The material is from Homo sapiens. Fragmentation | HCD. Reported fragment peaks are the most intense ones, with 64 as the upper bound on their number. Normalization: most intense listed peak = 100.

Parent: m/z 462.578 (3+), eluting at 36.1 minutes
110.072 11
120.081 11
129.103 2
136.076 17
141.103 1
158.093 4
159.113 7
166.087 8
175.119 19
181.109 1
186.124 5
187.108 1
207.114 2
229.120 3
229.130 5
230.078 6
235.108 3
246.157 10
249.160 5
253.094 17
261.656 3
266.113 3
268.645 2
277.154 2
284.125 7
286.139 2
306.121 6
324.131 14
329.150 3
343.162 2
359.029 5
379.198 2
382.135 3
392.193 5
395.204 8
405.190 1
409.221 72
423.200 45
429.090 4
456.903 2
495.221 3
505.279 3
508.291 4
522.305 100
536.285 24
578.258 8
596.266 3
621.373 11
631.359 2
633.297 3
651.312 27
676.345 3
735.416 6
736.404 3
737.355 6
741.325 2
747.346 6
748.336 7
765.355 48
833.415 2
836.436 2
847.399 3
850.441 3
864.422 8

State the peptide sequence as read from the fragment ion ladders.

The precursor ion (m/z 462.578, charge 3+) has a neutral mass of 1384.712 Da.

From a start of water plus a proton (19.018), the y ions read from the C-terminal end:
y1 175.119: +156.101 = R
y2 246.157: +71.038 = A
y3 409.221: +163.064 = Y
y4 522.305: +113.084 = L/I
y5 621.373: +99.068 = V
y6 735.416: +114.043 = N
y7 850.441: +115.025 = D
Step from the final y ion to the whole peptide (MH+): 535.28 = an unread stretch

The b-ion series, read from the N-terminus, with a start of 1.007 (one proton):
b2 253.094: +252.087 = maybe D + H; order not shown
b3 324.131: +71.037 = A
b4 423.200: +99.069 = V
b5 536.285: +113.085 = L/I
b6 651.312: +115.027 = D
b7 765.355: +114.043 = N
b8 864.422: +99.067 = V

These singly charged ions give only part of the sequence: [252.087]AVLDNVLYAR. Leu and Ile weigh the same, so both are written L.

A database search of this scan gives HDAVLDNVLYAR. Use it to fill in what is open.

252.087 = HD (calculated 252.086)
The peptide's calculated mass is 1384.710 Da.

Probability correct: 0.99
Fragment ions: immonium H at 110.072, immonium Y at 136.076, y1-NH3 at 158.093, y1 at 175.119, internal YA-CO at 207.114, internal LD at 229.120, y2-NH3 at 229.130, internal DN at 230.078, internal YA at 235.108, y2 at 246.157, internal LY-CO at 249.160, b2 at 253.094, y4^2+ at 261.656, b5^2+ at 268.645, internal LY at 277.154, internal DAV at 286.139, b3-H2O at 306.121, b3 at 324.131, internal LDN at 343.162, y3-NH3 at 392.193, a4 at 395.204, b4-H2O at 405.190, y3 at 409.221, b4 at 423.200, parent-NH3^3+ at 456.903, y4-NH3 at 505.279, a5 at 508.291, y4 at 522.305, b5 at 536.285, y5 at 621.373, b6-H2O at 633.297, b6 at 651.312, y6 at 735.416, a7 at 737.355, b7-H2O at 747.346, b7-NH3 at 748.336, b7 at 765.355, y7-NH3 at 833.415, b8-NH3 at 847.399, y7 at 850.441, b8 at 864.422